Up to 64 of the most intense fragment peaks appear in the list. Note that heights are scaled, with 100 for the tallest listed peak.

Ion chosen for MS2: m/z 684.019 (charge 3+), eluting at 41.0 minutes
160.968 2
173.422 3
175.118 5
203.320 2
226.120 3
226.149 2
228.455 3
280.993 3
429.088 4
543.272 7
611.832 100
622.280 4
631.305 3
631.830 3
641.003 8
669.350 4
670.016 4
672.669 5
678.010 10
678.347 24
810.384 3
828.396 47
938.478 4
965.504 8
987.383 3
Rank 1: ERNANKDTRPSATLSYAR (confidence 0.60); something else (confidence 0.40)
Precursor neutral mass: 2049.035 Da
Fragment annotation:
y1: 175.118
b9^2+: 543.272
y11^2+: 611.832
y17^3+: 641.003
y12^2+: 669.350
precursor-H2O^3+: 678.010
precursor-NH3^3+: 678.347
b7-H2O: 810.384
b7: 828.396
b17^2+: 938.478
y9: 965.504

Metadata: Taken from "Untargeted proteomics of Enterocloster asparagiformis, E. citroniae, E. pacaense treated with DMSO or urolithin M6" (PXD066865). Study of urolithin metabolism by gut Enterocloster species. Cultures of E. asparagiformis, E. citroniae and E. pacaense were treated with urolithin M6 or DMSO vehicle, and untargeted proteomics was used to find proteins induced by the urolithin, leading to a 10-hydroxy urolithin dehydroxylase operon (uxd). Recorded for this sample: material: cell lysate; treatment: vehicle (DMSO); time: 4 h. Proteins were subjected to digestion with trypsin. The experiment used Orbitrap Fusion as its mass spectrometer.